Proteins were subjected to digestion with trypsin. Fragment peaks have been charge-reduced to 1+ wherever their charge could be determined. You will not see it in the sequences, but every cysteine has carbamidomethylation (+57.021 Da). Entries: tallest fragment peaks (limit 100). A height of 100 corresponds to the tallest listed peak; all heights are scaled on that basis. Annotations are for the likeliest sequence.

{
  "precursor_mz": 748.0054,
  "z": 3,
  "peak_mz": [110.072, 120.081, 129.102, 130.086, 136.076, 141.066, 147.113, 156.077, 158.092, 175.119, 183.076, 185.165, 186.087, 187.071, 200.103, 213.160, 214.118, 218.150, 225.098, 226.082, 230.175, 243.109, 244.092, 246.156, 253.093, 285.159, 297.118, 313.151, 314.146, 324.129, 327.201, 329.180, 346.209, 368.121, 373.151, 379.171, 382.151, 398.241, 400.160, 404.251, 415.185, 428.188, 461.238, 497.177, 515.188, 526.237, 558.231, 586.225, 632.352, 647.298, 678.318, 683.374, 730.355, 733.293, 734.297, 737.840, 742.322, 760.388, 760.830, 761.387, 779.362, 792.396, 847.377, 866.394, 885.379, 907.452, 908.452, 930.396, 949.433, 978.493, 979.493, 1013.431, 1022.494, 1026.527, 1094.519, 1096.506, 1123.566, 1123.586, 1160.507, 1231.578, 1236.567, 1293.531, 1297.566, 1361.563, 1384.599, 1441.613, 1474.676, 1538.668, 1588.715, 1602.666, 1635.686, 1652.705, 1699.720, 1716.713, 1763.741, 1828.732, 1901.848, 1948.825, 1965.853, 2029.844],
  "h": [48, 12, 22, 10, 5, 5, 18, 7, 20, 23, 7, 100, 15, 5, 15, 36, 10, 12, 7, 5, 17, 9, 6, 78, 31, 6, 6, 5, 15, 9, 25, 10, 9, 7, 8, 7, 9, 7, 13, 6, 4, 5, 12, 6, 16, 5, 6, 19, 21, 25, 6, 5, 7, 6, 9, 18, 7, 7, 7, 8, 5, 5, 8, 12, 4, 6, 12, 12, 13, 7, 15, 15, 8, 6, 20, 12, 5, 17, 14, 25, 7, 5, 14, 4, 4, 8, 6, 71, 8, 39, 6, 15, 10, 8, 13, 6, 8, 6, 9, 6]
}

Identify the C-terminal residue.
Arginine, R.

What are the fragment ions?
175.12	y1 +R
246.16	y2 +A
742.32	y6
930.40	y8 +ST
1361.56	y11 +HFM(ox)
1602.67	y14 +PGS
1716.71	y15 +N
2029.84	y18 +NAQ
213.16	b2 +LV
327.20	b3 +N
398.24	b4 +A
158.09	y1-NH3
678.32	y6-CH4SO
1013.43	y9-CH4SO
1160.51	y10-CH4SO
1297.57	y11-CH4SO
1384.60	y12-CH4SO
1441.61	y13-CH4SO
1538.67	y14-CH4SO
1652.71	y15-CH4SO
1965.85	y18-CH4SO
185.17	a2
314.15	int NAQ
379.17	int PGSH
428.19	int NAQN
526.24	int PGSHF
110.07	imm H
120.08	imm F

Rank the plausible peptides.
LVNAQNPGSHFM(ox)STSM(ox)FDAR (0.99)

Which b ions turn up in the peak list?
b2, b3 and b4.

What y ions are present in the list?
y1, y2, y6, y8, y11, y14, y15 and y18.

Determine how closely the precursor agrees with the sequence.
theoretical_mz=748.0054; error=0.0 ppm.

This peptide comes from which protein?
DNA helicase (LOC118273940, A0A2H1W000, Spodoptera frugiperda), residues 899 to 918 (shared; other genes: 1).